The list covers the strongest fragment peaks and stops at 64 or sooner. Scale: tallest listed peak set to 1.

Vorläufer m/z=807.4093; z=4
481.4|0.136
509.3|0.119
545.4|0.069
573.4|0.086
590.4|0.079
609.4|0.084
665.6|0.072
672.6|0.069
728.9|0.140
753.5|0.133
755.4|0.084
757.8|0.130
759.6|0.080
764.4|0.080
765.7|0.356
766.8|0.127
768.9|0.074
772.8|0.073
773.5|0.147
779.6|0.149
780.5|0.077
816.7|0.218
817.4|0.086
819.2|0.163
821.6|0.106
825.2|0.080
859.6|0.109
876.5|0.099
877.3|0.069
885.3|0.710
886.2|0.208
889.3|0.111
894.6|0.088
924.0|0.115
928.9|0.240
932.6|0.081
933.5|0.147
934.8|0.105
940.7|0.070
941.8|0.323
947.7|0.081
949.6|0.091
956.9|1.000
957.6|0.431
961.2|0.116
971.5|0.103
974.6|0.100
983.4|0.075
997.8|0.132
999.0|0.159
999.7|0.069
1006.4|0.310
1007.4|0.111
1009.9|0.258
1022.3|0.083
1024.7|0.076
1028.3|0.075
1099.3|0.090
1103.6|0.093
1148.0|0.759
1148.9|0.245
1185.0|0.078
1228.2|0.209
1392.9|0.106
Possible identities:
* SIDKTEVC[+57.0215]PWEIHSQSLLEDENRLISK (0.99)
Elemental formula: C139H224N38O48S | Monoisotopic mass: 3225.5976 Da | Mass error: +3.3 ppm | Matched intensity: 41% | Bond coverage: 12 of 26 | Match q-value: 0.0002 | Species: Mus musculus | Neutral mass: 3225.608 Da | Residues whose order the peaks leave open: S1-T5, E6-V7, W10-E11, Q15-S16, E21-K27
Assignments: {"b5": 545.4, "y15 3+": 590.4, "b7-H2O": 755.4, "y19 3+": 765.7, "y13 2+": 772.8, "b7": 773.5, "y14 2+": 816.7, "y7": 859.6, "y15 2+": 885.3, "b8": 933.5, "y16 2+": 941.8, "b16 2+": 949.6, "y8-NH3": 957.6, "y8": 974.6, "y17 2+ or b17 2+": 1006.4, "y18 2+": 1099.3, "y9": 1103.6, "y19 2+": 1148.0, "b20 2+": 1185.0}

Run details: The study covers Mus musculus and Rattus norvegicus. The digesting enzyme was trypsin. Fragment m/z values are accurate only to about 0.5.